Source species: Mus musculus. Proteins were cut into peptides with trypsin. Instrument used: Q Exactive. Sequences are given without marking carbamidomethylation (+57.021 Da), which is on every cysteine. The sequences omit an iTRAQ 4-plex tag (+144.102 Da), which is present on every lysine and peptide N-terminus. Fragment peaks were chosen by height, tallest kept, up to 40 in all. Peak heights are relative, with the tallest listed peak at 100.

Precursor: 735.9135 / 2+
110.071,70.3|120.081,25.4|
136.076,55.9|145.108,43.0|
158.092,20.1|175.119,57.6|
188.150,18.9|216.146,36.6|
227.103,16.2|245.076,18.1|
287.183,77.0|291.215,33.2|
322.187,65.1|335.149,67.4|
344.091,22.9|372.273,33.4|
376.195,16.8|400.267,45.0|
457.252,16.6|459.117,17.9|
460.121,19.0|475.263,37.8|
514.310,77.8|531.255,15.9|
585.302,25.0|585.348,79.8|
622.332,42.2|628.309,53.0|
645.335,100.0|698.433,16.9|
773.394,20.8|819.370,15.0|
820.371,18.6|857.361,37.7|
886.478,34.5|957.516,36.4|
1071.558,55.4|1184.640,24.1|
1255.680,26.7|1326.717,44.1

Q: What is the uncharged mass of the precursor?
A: 1469.812 Da, which is the difference m/z − 1.00728 multiplied by 2.

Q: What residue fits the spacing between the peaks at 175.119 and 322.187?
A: Taking the difference yields 147.068, in agreement with phenylalanine (F), residue mass 147.068.

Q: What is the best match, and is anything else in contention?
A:
- AALNALQPPEFR 0.99

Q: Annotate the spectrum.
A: 645.34 is y5 | 585.35 is b5 | 514.31 is b4 | 287.18 is b2 | 322.19 is y2 | 175.12 is y1 | 1071.56 is y9 | 628.31 is y5-NH3 | 400.27 is b3 | 145.11 is intact tag | 216.15 is b1 | 957.52 is y8 | 886.48 is y7 | 372.27 is a3 | 1255.68 is y11 | 120.08 is immonium F | 1184.64 is y10 | 773.39 is y6 | 158.09 is y1-NH3 | 188.15 is a1 | 698.43 is b6 | 227.10 is internal PE | 531.26 is y4-NH3

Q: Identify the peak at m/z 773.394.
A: m/z 773.394 is due to y6, that is, the last 6 residues (QPPEFR), charge 1+.

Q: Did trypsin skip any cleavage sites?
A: No missed cleavages.

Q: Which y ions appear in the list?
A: y1, y2, y5, y6, y7, y8, y9, y10 and y11.